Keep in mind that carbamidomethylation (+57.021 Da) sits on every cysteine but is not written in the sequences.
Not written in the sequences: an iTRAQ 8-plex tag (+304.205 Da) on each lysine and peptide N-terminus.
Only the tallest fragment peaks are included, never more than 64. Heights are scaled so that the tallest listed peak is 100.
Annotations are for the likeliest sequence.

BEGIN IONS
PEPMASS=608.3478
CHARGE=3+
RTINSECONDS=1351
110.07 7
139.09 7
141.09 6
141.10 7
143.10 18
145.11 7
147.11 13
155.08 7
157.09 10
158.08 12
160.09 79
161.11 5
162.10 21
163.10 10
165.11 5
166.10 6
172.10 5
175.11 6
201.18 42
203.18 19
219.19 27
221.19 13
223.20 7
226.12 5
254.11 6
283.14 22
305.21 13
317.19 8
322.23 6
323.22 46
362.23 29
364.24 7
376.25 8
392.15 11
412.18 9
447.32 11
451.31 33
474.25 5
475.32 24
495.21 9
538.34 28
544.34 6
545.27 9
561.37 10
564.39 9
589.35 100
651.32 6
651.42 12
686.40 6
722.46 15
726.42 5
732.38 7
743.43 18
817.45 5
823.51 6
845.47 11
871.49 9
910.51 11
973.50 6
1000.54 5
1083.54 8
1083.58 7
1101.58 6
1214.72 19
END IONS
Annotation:
451.31,y1 +K
538.34,y2 +S
722.46,y4 +LA
823.51,y5 +T
362.23,b1 +G
475.32,b2 +L
589.35,b3 +N
686.40,b4 +P
743.43,b5 +G
871.49,b6 +Q
1000.54,b7 +E
1101.58,b8 +T
726.42,b5-NH3
1083.58,b8-H2O
447.32,a2
561.37,a3
283.14,PGQ internal
305.21,whole tag
Best candidate: GLNPGQETLASK 0.98
PTMs: only the fixed ones | Precursor mass error: -10.6 ppm | Share of listed intensity explained: 38% | Bonds covered: 10 of 11 | Protein: Small kinetochore-associated protein (Knstrn, Q9D9Z1) | Position in protein: 222-233 | Organism: Mus musculus | Order taken from the database: L9-A10

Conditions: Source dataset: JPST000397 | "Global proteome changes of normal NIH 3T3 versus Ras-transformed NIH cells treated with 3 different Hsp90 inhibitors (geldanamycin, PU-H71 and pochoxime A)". Species: Mus musculus. Experimental condition: material: cultured fibroblast cells; time: 24 h treatment; medium: DMEM with 10% fetal bovine serum; mixed in run: normal NIH-3T3 and Ras-transformed NIH-3T3 cells treated with vehicle (DMSO), geldanamycin, PU-H71 or pochoxime A. Digestion was done with trypsin. MS used: TripleTOF 5600.